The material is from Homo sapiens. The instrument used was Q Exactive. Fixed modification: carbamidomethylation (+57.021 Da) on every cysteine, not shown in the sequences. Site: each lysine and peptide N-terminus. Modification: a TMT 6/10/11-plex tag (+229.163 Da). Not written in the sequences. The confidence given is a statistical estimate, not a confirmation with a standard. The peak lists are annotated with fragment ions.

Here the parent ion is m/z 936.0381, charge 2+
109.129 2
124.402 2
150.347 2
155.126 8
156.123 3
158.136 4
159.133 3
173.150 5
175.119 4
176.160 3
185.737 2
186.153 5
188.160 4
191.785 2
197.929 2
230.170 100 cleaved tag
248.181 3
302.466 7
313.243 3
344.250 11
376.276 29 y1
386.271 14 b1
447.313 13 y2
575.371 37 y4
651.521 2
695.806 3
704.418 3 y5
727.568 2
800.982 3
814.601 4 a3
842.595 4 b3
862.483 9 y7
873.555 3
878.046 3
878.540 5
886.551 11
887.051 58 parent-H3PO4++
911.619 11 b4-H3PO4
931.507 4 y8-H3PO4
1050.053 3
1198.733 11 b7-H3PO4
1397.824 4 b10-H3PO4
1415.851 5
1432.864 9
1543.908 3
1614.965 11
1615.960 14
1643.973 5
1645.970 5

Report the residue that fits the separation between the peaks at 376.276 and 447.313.
The separation is 71.037, consistent with alanine (A) at residue mass 71.037.

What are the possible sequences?
* RKVS(+79.97)SAEGAAK: 0.98

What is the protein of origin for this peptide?
Non-histone chromosomal protein HMG-14 (HMGN1, P05114), residues 4 to 14.

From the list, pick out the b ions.
b1 and b3.

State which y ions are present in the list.
y1, y2, y4, y5 and y7.